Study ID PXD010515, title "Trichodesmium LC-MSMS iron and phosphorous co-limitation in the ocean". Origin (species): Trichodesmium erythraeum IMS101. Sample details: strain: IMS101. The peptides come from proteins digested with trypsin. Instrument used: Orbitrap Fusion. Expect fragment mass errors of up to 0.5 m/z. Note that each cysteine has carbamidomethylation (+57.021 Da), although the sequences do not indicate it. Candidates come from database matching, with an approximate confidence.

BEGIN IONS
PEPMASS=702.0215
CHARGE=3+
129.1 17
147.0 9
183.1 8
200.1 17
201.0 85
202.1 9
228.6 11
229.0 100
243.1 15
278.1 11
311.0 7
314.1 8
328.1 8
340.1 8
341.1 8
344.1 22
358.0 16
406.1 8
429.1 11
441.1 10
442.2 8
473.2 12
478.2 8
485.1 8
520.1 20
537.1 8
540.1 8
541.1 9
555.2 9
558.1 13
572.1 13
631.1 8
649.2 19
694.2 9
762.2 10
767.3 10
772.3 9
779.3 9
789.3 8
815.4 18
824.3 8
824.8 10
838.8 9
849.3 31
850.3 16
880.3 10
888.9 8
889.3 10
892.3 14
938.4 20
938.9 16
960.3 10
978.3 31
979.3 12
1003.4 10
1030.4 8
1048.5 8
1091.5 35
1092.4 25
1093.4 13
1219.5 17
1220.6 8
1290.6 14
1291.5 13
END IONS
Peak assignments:
y1 +K: 147.0
y2 +M: 278.1
y3 +Q: 406.1
y4 +N: 520.1
y5 +E: 649.2
y6 +L: 762.2
y7 +S: 849.3
y8 +E: 978.3
y9 +L: 1091.5
y10 +K: 1219.5
y11 +A: 1290.6
y13++ +LE: 767.3
y14++ +D: 824.8
y15++ +E: 889.3
y16++ +V: 938.4
y17++ +E: 1003.4
b2 +VE: 229.0
b3 +V: 328.1
b5 +ED: 572.1
y5-H2O: 631.1
y9-H2O++: 537.1
y14-H2O++: 815.4
b3-NH3: 311.0
a2: 201.0
a4: 429.1
y7 13C: 850.3
y9 13C: 1092.4
y10 13C: 1220.6
y11 13C: 1291.5
Plausible peptides:
1. VEVEDLEAKLESLENQMK	99%
Monoisotopic mass: 2103.0406 Da; Share of listed intensity explained: 61%; Bonds covered: 16 of 17; Species: Trichodesmium erythraeum; Precursor neutral mass: 2103.043 Da